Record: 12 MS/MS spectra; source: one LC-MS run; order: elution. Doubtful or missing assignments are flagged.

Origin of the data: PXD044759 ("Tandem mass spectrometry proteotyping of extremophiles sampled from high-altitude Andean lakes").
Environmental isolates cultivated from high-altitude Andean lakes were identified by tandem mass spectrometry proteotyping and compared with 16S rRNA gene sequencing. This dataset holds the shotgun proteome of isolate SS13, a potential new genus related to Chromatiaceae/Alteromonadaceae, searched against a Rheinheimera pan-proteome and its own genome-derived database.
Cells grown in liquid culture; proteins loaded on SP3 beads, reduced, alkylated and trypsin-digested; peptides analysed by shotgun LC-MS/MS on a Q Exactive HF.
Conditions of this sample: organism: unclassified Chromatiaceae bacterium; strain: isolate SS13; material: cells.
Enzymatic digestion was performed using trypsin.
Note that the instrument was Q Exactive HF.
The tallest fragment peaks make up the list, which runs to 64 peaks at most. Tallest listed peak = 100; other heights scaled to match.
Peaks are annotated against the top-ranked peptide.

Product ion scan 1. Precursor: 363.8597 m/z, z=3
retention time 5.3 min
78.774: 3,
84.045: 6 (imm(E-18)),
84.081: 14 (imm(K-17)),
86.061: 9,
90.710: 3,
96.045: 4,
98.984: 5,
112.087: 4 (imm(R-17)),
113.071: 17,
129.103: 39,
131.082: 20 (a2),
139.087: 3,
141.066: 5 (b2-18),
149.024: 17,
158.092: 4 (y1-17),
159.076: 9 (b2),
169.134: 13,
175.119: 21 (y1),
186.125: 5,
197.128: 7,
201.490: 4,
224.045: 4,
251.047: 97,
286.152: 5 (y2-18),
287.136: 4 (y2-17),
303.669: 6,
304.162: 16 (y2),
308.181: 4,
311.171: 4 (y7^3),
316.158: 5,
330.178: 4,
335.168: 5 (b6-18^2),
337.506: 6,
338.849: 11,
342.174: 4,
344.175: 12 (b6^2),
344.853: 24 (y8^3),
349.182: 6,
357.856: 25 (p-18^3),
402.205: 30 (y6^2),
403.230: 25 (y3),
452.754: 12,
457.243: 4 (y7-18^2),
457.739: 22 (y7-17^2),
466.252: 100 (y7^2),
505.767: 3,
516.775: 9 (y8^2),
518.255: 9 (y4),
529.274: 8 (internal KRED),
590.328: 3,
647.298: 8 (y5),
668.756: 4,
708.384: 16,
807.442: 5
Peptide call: GTKREDVER
Confidence in the match: probable, 95%
Close rivals: none
Chemical formula: C43H76N16O17; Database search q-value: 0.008; Order not fixed by the main ion series: none

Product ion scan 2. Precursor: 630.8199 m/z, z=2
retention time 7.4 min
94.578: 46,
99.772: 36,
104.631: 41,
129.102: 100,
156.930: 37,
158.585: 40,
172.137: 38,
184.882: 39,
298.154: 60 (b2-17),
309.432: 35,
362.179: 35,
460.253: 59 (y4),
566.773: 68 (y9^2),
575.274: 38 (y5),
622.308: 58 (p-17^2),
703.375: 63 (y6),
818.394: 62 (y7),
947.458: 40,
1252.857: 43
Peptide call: KWQDKDGVER
Confidence in the match: secure, 98%
Close rivals: none
Chemical formula: C54H85N17O18; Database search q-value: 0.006; Order not fixed by the main ion series: W2-Q3, G7-R10

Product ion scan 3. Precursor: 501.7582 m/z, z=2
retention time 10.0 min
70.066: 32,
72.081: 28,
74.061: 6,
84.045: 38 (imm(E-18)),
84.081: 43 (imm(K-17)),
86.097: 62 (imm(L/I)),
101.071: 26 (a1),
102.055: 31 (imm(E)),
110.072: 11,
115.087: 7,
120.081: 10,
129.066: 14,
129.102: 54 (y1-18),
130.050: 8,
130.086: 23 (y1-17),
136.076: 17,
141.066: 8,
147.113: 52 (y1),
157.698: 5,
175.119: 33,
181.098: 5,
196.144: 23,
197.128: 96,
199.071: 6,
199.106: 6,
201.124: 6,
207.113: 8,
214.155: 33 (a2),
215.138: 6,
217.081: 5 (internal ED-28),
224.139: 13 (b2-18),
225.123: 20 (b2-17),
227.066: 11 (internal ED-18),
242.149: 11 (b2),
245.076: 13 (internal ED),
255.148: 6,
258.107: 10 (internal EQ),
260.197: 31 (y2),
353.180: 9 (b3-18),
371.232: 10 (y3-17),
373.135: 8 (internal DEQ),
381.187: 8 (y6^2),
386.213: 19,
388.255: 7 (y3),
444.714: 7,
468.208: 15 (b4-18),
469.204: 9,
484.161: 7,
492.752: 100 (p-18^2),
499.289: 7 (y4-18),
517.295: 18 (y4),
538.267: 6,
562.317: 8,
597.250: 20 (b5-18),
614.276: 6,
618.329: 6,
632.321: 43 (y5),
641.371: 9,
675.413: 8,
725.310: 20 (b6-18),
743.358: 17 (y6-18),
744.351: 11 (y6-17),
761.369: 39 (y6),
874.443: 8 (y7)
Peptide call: QLEDEQLK
Confidence in the match: secure, 99%
Close rivals: none
Chemical formula: C42H71N11O17; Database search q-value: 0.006; Order not fixed by the main ion series: none

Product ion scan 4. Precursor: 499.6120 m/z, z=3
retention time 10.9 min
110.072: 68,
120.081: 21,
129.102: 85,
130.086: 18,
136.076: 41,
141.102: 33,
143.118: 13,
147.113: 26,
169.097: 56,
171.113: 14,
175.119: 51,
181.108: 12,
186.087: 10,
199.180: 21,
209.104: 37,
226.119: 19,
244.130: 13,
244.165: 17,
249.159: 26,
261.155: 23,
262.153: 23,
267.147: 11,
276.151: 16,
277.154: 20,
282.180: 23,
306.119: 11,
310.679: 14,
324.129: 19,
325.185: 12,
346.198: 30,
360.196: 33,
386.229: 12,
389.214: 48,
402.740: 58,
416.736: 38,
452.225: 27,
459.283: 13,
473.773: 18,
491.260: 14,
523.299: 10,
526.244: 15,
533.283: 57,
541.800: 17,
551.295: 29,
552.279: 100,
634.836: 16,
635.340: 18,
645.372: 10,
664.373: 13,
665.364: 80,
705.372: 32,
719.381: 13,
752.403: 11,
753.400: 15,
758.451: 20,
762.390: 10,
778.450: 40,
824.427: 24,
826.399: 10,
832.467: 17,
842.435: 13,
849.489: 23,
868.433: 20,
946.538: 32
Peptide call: unknown

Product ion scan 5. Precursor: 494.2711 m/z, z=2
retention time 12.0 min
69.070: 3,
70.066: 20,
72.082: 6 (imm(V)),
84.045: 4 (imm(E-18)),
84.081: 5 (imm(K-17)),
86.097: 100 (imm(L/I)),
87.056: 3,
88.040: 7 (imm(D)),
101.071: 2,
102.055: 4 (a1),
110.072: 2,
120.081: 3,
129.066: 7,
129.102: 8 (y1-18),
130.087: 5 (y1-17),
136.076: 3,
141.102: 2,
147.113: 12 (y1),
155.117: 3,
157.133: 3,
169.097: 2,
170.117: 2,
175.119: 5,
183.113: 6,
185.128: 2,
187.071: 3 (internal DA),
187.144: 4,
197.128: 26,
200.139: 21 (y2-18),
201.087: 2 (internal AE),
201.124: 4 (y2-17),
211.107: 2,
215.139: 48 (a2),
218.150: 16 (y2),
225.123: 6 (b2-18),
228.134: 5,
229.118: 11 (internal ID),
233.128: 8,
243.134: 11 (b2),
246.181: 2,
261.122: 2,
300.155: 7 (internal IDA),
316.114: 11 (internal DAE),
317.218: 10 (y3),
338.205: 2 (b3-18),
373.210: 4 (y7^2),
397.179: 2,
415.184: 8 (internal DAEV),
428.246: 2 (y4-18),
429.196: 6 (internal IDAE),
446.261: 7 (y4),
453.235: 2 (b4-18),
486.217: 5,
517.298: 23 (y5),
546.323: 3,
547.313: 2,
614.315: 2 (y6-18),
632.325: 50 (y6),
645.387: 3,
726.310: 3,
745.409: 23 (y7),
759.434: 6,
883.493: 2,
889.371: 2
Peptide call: EIIDAEVAK
Confidence in the match: secure, 99%
Close rivals: none
Chemical formula: C43H74N10O16; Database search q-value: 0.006; Order not fixed by the main ion series: E1-I2

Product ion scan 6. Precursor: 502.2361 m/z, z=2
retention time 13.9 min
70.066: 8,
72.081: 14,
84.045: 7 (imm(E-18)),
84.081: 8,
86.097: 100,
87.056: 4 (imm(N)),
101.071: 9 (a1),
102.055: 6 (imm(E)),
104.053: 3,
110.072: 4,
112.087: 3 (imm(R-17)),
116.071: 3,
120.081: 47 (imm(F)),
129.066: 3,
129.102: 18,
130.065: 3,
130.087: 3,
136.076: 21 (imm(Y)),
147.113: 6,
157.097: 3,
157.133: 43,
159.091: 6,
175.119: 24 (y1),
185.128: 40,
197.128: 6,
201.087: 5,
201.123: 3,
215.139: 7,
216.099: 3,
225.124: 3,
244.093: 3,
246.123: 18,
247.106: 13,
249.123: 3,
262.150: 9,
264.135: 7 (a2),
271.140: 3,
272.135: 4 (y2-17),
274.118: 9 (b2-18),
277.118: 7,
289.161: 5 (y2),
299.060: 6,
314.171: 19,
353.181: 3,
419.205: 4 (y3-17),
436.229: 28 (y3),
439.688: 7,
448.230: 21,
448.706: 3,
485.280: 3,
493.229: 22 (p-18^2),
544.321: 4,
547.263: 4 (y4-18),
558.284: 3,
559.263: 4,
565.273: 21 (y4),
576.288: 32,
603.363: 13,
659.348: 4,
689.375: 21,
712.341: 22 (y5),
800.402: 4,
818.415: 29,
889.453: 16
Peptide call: QYFEFNR
Confidence in the match: probable, 95%
Close rivals: none
Chemical formula: C47H62N12O13; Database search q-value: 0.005; Order not fixed by the main ion series: Q1-Y2

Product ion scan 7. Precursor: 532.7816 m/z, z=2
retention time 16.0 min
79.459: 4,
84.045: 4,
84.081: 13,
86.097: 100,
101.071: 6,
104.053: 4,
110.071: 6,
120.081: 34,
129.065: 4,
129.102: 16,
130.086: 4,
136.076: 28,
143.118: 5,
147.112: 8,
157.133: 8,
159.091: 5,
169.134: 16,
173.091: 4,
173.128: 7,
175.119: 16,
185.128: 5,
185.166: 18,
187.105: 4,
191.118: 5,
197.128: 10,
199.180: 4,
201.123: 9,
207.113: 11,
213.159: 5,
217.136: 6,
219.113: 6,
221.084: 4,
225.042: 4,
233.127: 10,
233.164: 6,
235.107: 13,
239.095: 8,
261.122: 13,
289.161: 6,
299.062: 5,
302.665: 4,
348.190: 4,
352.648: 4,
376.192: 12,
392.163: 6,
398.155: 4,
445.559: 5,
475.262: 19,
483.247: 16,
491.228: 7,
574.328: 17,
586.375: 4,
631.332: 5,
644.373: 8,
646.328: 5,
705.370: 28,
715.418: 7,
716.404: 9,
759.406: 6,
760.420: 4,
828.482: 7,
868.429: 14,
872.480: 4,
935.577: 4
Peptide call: none found

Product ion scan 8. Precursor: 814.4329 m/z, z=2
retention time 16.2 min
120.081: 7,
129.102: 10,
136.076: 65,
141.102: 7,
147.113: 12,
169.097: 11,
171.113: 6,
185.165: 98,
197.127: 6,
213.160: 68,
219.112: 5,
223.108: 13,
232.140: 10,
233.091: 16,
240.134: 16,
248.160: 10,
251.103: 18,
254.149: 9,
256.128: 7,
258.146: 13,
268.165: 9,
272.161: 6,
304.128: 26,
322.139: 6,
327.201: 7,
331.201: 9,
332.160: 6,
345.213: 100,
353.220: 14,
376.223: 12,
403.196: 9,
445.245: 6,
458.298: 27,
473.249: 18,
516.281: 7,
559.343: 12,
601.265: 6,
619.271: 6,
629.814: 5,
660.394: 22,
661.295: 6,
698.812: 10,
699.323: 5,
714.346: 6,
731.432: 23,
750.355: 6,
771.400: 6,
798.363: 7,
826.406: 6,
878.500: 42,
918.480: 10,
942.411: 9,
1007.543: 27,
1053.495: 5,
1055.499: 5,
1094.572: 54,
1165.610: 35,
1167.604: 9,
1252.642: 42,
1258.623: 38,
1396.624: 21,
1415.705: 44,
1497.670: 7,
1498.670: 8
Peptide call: unassigned

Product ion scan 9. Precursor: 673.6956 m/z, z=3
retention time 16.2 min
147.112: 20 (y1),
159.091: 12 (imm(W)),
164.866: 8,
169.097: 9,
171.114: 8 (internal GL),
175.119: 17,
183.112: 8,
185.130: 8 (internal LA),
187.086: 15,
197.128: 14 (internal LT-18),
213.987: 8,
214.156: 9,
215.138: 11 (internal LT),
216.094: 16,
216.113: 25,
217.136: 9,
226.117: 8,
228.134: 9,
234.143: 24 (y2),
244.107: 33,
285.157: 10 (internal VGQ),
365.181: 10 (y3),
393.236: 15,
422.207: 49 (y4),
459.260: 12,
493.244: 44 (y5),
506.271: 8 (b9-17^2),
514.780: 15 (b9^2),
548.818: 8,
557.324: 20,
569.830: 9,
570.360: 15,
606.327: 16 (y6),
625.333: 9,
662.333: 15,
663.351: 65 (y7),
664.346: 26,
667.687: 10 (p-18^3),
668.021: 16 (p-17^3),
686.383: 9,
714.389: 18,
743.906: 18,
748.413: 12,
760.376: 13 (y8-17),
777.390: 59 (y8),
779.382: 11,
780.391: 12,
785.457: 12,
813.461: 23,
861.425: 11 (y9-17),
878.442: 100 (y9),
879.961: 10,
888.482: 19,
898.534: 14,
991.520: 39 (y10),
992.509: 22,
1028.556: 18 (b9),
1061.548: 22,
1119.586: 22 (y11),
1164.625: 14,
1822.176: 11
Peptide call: SWKDKVVGQLTNGLAGMSK
Confidence in the match: secure, 99%
Close rivals: none
Chemical formula: C88H147N25O27S; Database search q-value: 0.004; Order not fixed by the main ion series: S1-G8

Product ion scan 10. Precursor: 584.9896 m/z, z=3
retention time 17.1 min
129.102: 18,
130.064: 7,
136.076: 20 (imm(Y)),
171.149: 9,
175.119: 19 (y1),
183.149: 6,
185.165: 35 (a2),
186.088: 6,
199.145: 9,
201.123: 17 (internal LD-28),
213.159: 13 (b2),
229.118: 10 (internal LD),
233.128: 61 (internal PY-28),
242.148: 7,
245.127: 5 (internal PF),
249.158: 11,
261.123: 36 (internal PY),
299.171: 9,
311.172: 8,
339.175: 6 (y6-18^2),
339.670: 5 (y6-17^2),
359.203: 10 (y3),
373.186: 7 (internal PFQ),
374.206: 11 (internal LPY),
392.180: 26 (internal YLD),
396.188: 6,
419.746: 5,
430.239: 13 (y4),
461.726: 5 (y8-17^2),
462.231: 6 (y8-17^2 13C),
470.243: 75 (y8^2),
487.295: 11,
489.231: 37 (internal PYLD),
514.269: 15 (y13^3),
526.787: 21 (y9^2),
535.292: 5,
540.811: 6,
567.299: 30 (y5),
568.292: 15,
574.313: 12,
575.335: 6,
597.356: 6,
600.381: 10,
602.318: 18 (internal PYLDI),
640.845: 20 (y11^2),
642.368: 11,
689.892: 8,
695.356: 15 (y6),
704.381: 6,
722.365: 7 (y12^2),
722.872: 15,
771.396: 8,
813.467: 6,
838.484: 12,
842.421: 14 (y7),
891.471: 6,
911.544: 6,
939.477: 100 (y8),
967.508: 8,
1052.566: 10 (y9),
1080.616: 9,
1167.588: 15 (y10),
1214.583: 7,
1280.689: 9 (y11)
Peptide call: VLPYLDIPFQHASPR
Confidence in the match: probable, 90%
Close rivals: none
Chemical formula: C83H125N21O21; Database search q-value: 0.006; Order not fixed by the main ion series: V1-L2, S13-P14

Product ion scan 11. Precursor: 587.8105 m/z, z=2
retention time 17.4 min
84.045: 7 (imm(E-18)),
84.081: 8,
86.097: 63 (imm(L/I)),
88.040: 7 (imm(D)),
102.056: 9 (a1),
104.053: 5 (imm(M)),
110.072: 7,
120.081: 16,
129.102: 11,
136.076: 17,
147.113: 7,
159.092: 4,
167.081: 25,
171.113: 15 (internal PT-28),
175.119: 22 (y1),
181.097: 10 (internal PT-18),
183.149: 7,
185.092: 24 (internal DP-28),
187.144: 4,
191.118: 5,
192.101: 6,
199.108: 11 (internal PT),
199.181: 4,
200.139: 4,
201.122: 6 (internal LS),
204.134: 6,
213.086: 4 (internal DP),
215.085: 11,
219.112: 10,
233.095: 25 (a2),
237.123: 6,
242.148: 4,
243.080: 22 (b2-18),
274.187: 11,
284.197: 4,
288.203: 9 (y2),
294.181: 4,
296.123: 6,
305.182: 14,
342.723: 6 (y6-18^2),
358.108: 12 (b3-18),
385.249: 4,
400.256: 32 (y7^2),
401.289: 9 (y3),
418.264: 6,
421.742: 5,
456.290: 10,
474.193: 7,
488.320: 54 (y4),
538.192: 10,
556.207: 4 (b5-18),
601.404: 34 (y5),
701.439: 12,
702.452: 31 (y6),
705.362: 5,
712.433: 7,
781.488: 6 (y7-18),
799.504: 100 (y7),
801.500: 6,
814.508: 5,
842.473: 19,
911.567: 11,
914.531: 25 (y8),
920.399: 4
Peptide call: EMDPTLSLLR
Confidence in the match: secure, 99%
Close rivals: none
Chemical formula: C50H87N13O17S; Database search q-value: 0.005; Order not fixed by the main ion series: E1-M2

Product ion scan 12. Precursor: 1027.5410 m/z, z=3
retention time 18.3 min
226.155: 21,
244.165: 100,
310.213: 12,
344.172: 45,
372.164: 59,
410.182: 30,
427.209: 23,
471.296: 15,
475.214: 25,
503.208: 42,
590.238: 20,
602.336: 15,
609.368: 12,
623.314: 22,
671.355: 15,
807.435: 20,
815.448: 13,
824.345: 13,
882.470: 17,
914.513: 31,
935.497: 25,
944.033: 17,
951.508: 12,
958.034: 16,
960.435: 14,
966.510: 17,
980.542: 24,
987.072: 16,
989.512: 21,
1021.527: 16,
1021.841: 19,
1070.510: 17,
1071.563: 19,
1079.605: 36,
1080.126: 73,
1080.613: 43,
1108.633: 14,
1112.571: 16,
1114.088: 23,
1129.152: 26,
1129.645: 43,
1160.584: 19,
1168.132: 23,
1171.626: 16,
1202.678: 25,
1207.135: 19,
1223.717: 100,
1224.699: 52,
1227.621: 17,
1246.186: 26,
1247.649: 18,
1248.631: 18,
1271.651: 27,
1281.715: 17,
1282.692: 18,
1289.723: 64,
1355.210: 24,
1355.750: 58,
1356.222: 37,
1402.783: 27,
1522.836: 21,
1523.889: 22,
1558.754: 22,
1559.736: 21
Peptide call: unassigned